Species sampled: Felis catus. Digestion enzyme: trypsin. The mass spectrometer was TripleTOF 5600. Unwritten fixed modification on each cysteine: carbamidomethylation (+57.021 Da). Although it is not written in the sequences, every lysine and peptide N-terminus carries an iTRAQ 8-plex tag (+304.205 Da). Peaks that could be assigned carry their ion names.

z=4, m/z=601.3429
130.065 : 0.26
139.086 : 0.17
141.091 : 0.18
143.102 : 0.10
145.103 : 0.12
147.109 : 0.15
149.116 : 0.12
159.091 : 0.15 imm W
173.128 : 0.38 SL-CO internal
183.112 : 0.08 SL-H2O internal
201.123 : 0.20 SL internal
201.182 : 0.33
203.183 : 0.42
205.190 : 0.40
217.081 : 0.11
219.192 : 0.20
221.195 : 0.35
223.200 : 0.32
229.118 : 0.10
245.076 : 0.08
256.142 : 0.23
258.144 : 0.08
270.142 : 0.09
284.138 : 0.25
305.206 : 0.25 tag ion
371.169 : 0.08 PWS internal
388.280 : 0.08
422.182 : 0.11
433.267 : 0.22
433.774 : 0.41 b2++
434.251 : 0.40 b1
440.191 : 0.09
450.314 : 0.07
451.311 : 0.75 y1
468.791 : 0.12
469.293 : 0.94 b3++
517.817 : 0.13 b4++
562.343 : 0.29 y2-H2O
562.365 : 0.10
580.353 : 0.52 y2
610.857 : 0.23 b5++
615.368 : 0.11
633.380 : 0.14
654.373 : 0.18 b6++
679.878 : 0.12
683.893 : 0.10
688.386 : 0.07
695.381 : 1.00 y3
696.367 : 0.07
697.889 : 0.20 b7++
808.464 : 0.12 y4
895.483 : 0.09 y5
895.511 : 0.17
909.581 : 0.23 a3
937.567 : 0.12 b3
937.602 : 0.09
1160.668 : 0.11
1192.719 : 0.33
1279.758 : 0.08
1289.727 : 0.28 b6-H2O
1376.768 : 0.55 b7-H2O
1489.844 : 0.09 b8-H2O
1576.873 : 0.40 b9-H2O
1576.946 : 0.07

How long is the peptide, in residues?
Length: 13 residues.

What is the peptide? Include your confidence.
EKAPWSSLSIDEK
Est. probability: 0.99

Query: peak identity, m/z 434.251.
mz=434.251; ion=b1; description=the first residue (E), charge 1+

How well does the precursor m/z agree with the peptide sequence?
We calculate m/z 601.3478, so the error is -8.2 ppm.

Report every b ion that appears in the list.
b1, b2, b3, b4, b5, b6 and b7.